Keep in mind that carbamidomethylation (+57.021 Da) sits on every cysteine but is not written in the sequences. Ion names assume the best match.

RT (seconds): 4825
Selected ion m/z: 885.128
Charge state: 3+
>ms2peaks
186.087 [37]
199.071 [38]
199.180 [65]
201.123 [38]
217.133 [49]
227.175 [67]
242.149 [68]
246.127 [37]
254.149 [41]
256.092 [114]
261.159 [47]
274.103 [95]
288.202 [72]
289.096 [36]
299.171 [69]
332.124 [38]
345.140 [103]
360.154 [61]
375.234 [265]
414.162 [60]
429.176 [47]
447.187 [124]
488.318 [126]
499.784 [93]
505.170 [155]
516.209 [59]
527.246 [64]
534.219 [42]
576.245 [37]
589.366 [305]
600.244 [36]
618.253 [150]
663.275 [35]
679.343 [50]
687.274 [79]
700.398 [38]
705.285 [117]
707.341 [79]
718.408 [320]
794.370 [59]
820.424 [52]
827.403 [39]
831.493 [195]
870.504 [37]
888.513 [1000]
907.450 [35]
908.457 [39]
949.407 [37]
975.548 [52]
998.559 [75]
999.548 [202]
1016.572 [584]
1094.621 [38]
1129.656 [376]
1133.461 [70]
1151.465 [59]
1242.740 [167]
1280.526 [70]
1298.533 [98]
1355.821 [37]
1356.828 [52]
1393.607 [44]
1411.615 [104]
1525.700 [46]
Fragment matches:
288.202 y2 +LR
375.234 y3 +S
488.318 y4 +L
589.366 y5 +T
718.408 y6 +E
831.493 y7 +L
888.513 y8 +G
1016.572 y9 +Q
1129.656 y10 +L
1242.740 y11 +L
1355.821 y12 +L
274.103 b3 +DTG
345.140 b4 +A
505.170 b5 +C
618.253 b6 +I
705.285 b7 +S
949.407 b9 +PF
1151.465 b11 +N(+0.98)S
1298.533 b12 +F
1411.615 b13 +L
700.398 y6-H2O
870.504 y8-H2O
998.559 y9-H2O
999.548 y9-NH3
499.784 y9-H2O++
199.071 b2-H2O
256.092 b3-H2O
600.244 b6-H2O
687.274 b7-H2O
1133.461 b11-H2O
1280.526 b12-H2O
1393.607 b13-H2O
186.087 internal-QG
199.180 internal-LL-CO
201.123 internal-IS
227.175 internal-LL
242.149 internal-LQ
261.159 internal-FL
289.096 internal-GAC
299.171 internal-LQG
360.154 internal-PFN(+0.98)
447.187 internal-SPFN(+0.98)
707.341 internal-PFN(+0.98)SFL
1356.828 y12 iso1
Likeliest peptide: DTGACISPFN(+0.98)SFLLLQGLETLSLR
Reliability: 0.95
Could also be: nothing close
Modified residues: deamidation on N10; Chemical formula: C118H189N29O38S; Intensity explained: 87%; Bonds covered: 18 of 23; Organism: Acetivibrio thermocellus

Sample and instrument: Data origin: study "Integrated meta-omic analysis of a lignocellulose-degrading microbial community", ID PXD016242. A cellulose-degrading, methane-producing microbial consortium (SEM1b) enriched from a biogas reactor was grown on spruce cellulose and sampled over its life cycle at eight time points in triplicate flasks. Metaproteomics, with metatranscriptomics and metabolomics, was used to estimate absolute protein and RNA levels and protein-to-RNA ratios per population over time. Conditions of this sample: organism: SEM1b microbial consortium (Ruminiclostridium thermocellum, Coprothermobacter proteolyticus, Methanothermobacter thermautotrophicus and others); material: cells from culture; medium: spruce cellulose medium; time: 18 h. Cleavage enzyme: trypsin. The measurements used Q Exactive as the mass spectrometer and HCD for fragmentation.